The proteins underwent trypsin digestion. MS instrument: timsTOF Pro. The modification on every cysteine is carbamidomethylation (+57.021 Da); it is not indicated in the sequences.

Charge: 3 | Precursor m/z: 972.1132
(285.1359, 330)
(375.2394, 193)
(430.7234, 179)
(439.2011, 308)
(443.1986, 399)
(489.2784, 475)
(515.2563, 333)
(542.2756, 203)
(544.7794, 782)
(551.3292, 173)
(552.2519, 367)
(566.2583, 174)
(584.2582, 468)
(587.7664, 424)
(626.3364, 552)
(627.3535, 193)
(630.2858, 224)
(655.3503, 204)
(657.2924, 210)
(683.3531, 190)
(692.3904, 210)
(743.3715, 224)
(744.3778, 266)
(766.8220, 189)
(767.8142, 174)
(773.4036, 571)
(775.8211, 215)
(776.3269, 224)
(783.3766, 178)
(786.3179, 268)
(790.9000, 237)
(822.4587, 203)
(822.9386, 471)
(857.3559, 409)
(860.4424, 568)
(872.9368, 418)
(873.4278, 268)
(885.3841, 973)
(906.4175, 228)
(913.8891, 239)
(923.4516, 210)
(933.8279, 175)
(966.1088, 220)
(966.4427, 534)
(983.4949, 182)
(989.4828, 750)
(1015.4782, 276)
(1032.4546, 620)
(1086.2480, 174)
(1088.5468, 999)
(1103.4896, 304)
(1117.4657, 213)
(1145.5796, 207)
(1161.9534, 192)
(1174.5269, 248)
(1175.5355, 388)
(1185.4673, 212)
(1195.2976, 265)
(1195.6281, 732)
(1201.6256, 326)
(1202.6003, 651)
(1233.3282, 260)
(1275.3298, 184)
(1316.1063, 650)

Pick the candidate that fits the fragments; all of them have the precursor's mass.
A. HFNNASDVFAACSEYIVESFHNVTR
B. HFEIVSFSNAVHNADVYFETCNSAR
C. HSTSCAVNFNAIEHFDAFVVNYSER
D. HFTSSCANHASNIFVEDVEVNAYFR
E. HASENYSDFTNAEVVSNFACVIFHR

A, that is, HFNNASDVFAACSEYIVESFHNVTR. Matched b and y ions stand at 26 for A, 4 for B, 1 for C, 1 for D and 0 for E.

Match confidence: very strong, 99%
Peak labels:
285.1359 b2
375.2394 y3
430.7234 y7²⁺
443.1986 b8²⁺
489.2784 y4
544.7794 y9²⁺
552.2519 b10²⁺
584.2582 b5
587.7664 b11²⁺
626.3364 y5
766.8220 b14-H2O²⁺
773.4036 y6
775.8211 b14²⁺
776.3269 b14²⁺ 13C
786.3179 b7
790.9000 y13²⁺
857.3559 b15²⁺
860.4424 y7
885.3841 b8
906.4175 y15²⁺
913.8891 b16²⁺
966.1088 p-H2O³⁺
966.4427 p-NH3³⁺
989.4828 y8
1015.4782 y17²⁺
1032.4546 b9
1088.5468 y9
1103.4896 b10
1174.5269 b11
1201.6256 y10